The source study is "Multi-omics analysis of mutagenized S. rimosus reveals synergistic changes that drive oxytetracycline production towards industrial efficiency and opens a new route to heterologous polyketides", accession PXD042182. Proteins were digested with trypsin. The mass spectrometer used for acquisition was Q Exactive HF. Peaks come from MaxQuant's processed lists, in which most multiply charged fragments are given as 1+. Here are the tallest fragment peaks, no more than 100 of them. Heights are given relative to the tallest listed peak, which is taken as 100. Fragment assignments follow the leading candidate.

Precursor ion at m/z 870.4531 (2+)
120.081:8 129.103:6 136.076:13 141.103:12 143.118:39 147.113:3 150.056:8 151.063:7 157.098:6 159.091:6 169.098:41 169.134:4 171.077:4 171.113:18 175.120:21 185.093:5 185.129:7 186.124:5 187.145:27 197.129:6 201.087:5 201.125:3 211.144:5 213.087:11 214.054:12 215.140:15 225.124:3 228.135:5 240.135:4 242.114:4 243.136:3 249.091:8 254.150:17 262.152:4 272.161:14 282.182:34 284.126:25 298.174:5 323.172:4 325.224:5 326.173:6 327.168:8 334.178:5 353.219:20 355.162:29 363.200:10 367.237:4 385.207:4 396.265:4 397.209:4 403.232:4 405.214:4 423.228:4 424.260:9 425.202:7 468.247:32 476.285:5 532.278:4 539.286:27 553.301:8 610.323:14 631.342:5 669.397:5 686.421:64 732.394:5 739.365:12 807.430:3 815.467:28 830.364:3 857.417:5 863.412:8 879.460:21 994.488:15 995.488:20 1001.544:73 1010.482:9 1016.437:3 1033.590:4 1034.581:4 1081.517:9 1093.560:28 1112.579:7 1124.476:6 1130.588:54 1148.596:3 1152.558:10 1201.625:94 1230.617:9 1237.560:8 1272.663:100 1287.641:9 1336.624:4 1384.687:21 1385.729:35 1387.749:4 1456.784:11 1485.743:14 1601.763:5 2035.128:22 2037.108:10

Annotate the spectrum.
175.120 (y1); 262.152 (y2); 363.200 (y3); 476.285 (y4); 686.421 (y6); 815.467 (y7); 1001.544 (y8); 1130.588 (y9); 1201.625 (y10); 1272.663 (y11); 1456.784 (y13); 284.126 (b3); 355.162 (b4); 468.247 (b5); 539.286 (b6); 610.323 (b7); 739.365 (b8); 669.397 (y6-NH3); 1112.579 (y9-H2O); 327.168 (a4); 141.103 (internal-PA-CO); 169.098 (internal-PA); 185.093 (internal-DP-CO); 185.129 (internal-AL); 187.145 (internal-LT-CO); 197.129 (internal-LT-H2O); 201.087 (internal-AE); 211.144 (internal-PL); 213.087 (internal-DP); 215.140 (internal-LT); 282.182 (internal-PAL); 353.219 (internal-PALA); 385.207 (internal-LAAE); 397.209 (internal-DPAL); 424.260 (internal-PALAA); 553.301 (internal-PALAAE); 159.091 (Imm-W)

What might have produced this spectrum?
ADPALAAEWEPLLTSR
Confidence: very strong